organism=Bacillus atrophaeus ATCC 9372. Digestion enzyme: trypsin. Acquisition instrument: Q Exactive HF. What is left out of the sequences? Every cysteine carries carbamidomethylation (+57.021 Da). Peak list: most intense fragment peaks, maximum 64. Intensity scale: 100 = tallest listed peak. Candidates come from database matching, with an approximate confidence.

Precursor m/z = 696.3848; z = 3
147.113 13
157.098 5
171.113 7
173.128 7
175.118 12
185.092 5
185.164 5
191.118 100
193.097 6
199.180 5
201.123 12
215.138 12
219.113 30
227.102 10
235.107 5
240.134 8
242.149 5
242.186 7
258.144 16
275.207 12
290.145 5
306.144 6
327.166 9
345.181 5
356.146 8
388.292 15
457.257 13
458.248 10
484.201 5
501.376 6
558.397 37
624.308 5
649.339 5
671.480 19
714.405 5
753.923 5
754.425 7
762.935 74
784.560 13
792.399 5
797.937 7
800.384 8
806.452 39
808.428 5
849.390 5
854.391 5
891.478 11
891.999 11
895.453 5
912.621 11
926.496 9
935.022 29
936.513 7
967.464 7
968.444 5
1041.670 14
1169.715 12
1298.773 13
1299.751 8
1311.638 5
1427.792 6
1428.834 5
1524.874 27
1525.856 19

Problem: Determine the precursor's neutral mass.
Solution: The calculation (m/z − 1.00728) × 3 returns 2086.133 Da.

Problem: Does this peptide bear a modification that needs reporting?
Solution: No, nothing to report.

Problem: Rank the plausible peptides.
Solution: AFSGLSPEEQEQLIGLLKK (99%)

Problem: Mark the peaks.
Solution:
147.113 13 y1
157.098 5 int. SP-CO
171.113 7 int. GL
173.128 7 int. LS-CO
175.118 12 n/a
185.092 5 int. SP
185.164 5 n/a
191.118 100 a2
193.097 6 n/a
199.180 5 n/a
201.123 12 int. LS
215.138 12 n/a
219.113 30 b2
227.102 10 int. PE
235.107 5 int. FS
240.134 8 int. SGL-H2O
242.149 5 int. QL
242.186 7 int. LK
258.144 16 int. SGL
275.207 12 y2
290.145 5 n/a
306.144 6 b3
327.166 9 n/a
345.181 5 n/a
356.146 8 int. PEE
388.292 15 y3
457.257 13 n/a
458.248 10 n/a
484.201 5 int. PEEQ
501.376 6 y4
558.397 37 y5
624.308 5 n/a
649.339 5 n/a
671.480 19 y6
714.405 5 y12++
753.923 5 y13-H2O++
754.425 7 y13-NH3++
762.935 74 y13++
784.560 13 y7
792.399 5 n/a
797.937 7 y14-NH3++
800.384 8 n/a
806.452 39 y14++
808.428 5 n/a
849.390 5 n/a
854.391 5 n/a
891.478 11 n/a
891.999 11 n/a
895.453 5 n/a
912.621 11 y8
926.496 9 y17-NH3++
935.022 29 y17++
936.513 7 n/a
967.464 7 n/a
968.444 5 n/a
1041.670 14 y9
1169.715 12 y10
1298.773 13 y11
1299.751 8 n/a
1311.638 5 n/a
1427.792 6 y12
1428.834 5 n/a
1524.874 27 y13
1525.856 19 n/a

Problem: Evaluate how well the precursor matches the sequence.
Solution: Calculation gives m/z 696.3843, hence an error of +0.7 ppm.

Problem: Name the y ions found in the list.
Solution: y1, y2, y3, y4, y5, y6, y7, y8, y9, y10, y11, y12, y13, y14 and y17.

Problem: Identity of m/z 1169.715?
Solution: m/z 1169.715 is assigned as y10, that is, the last 10 residues (QEQLIGLLKK), charge 1+.

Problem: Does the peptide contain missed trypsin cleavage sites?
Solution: missed=1; after K18.